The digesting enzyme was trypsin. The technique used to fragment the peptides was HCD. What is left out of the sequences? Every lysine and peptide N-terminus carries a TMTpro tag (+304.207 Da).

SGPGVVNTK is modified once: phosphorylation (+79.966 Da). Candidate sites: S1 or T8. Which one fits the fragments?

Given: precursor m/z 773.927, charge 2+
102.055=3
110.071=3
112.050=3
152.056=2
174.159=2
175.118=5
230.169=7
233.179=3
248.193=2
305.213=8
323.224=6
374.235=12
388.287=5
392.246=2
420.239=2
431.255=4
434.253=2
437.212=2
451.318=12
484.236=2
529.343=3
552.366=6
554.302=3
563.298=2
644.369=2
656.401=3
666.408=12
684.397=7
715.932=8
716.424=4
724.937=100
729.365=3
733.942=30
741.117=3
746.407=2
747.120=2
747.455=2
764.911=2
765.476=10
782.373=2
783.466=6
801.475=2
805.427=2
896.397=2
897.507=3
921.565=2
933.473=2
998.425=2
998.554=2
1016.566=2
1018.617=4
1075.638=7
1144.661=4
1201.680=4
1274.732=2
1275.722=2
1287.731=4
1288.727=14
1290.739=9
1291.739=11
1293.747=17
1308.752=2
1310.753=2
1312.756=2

Assigned site S1: S(ph)GPGVVNTK. The ions y3 at 666.408, y4 at 765.476 and y8 at 1075.638 fit S1 and not T8.

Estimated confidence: very strong
Annotated peaks: 305.213 [tag ion], 374.235 [y4-H2O²⁺], 431.255 [b2-H3PO4], 451.318 [y1], 552.366 [y2], 666.408 [y3], 684.397 [b5-H3PO4], 724.937 [p-H3PO4²⁺], 765.476 [y4], 782.373 [b5], 783.466 [b6-H3PO4], 897.507 [b7-H3PO4], 921.565 [y6], 998.554 [b8-H3PO4], 1018.617 [y7], 1075.638 [y8]